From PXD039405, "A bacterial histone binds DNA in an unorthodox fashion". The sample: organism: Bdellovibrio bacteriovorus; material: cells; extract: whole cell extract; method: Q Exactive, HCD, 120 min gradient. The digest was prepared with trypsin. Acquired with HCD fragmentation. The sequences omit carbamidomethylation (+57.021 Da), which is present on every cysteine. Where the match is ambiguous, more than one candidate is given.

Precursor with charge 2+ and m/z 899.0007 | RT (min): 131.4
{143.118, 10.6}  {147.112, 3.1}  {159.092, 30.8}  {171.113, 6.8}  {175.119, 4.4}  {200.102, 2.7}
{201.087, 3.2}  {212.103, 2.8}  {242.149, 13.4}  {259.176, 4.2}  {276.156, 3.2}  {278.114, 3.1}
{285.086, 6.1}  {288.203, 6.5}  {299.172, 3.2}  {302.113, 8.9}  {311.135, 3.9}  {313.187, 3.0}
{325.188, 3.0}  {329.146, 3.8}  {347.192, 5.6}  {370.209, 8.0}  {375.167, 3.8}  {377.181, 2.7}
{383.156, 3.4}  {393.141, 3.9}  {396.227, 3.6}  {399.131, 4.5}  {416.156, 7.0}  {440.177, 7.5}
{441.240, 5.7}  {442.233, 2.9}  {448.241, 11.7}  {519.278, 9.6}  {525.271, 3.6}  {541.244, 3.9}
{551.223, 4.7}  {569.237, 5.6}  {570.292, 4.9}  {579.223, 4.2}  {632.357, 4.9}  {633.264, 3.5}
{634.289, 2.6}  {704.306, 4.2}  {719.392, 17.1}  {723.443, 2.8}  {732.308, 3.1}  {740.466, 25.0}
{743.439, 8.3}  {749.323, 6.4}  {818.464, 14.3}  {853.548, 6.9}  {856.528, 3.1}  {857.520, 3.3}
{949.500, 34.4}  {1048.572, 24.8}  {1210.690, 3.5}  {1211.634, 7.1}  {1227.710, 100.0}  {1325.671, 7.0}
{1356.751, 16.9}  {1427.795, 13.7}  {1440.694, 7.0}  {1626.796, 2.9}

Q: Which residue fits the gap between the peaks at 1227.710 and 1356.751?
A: That is a gap of 129.041, so it matches glutamate (E) (residue mass 129.043).

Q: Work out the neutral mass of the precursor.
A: 1795.987 Da, obtained as 2 × (m/z − 1.00728).

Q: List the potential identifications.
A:
1) AGLQAEPNYLPLLELR, 0.99

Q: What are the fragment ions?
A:
175.119  y1+
288.203  y2+
740.466  y6+
853.548  y7+
1227.710  y10+
1356.751  y11+
1427.795  y12+
242.149  b3+
370.209  b4+
570.292  b6+
723.443  y6-NH3+
1210.690  y10-NH3+
299.172  GLQ internal
311.135  QAE-H2O internal
313.187  LQA internal
329.146  QAE internal
375.167  PNY internal
442.233  LQAE internal

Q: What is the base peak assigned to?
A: m/z 1227.710 is assigned as y10+, that is, the last 10 residues (PNYLPLLELR), charge 1+.

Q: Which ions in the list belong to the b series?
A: b3, b4 and b6.